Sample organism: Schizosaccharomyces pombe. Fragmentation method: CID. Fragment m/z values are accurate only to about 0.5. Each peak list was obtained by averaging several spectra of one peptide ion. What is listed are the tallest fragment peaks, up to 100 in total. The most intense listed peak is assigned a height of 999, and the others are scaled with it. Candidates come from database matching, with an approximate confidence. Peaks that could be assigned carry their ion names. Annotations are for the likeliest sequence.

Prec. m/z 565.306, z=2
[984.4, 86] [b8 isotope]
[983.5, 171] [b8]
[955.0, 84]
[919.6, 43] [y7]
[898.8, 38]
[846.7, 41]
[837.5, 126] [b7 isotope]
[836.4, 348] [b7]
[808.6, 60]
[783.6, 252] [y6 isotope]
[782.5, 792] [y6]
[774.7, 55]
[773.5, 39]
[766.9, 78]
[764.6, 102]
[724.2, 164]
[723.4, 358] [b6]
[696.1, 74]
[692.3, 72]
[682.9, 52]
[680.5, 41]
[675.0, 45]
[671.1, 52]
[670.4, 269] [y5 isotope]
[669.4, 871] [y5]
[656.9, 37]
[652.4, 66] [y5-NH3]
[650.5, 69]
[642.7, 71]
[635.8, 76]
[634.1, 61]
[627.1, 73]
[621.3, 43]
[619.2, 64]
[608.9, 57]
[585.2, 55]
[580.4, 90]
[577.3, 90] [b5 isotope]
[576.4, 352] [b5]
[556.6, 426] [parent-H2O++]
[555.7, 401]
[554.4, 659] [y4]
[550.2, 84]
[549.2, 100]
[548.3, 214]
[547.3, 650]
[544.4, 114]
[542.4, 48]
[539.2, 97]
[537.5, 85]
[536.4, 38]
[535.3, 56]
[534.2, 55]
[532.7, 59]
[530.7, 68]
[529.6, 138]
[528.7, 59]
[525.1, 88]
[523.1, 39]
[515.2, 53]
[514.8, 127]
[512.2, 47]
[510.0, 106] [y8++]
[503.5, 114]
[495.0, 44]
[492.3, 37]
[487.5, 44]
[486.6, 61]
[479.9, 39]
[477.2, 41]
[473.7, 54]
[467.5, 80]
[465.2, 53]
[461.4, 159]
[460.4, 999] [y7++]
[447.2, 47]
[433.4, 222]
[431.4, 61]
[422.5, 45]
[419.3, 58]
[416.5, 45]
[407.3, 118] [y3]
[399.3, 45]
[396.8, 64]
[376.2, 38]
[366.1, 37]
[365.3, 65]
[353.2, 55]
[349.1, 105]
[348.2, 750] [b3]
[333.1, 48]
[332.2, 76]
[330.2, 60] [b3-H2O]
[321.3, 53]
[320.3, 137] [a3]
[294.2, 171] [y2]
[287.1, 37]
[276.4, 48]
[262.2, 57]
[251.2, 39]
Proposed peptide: E(-18.01)VHLDFLFK
Confidence in the match: 99%
Close rivals: nothing close
PTMs: cyclisation to pyroglutamate on E1; Bonds covered: 8 of 8; From protein: Fatty acid synthase subunit beta (fas1, Q9UUG0); Protein positions: 1241-1249; Species: Schizosaccharomyces pombe; Residues whose order the peaks leave open: none